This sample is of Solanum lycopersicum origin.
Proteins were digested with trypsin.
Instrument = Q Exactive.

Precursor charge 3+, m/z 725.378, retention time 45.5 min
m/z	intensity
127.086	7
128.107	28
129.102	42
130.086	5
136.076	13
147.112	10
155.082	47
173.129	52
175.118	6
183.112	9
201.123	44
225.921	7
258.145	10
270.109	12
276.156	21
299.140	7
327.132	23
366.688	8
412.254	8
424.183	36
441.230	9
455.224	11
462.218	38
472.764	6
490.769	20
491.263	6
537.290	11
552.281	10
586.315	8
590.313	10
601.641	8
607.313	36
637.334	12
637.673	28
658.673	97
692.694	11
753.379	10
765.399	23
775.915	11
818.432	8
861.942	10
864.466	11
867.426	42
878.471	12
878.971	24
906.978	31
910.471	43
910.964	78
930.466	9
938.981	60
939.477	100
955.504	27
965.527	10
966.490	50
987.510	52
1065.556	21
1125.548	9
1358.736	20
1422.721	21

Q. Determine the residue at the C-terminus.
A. Lysine, written K.

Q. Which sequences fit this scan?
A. VTPGPGDKPM[Oxidation]IVVNYKGEEK
Match probability: 99%

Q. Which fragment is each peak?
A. y1-H2O at 129.10, y1-NH3 at 130.09, Y immonium at 136.08, y1 at 147.11, a2 at 173.13, b2-H2O at 183.11, b2 at 201.12, y2-H2O at 258.15, int(PGD) at 270.11, y2 at 276.16, int(PGPGD) at 424.18, y4 at 462.22, b6-H2O at 491.26, int(PGPGDK) at 552.28, y5 at 590.31, y18(3+) at 658.67, y6 at 753.38, y13(2+) at 775.92, y15(2+) at 861.94, y7 at 867.43, y16-CH4SO(2+) at 878.47, y16-CH4SO(2+) iso1 at 878.97, y17-CH4SO(2+) at 906.98, y16(2+) at 910.47, y16(2+) iso1 at 910.96, y17-NH3(2+) at 930.47, y17(2+) at 938.98, y17(2+) iso1 at 939.48, y18-CH4SO(2+) at 955.50, y8 at 966.49, y18(2+) at 987.51, y9 at 1065.56, y12-CH4SO at 1358.74, y12 at 1422.72
Probably co-isolated: YYC[Carbamidomethyl]TVIDAPGHR [z=2] - y1 at 175.12, b2 at 327.13, y5 at 537.29, y7 at 765.40, y8 at 864.47, y10 at 1125.55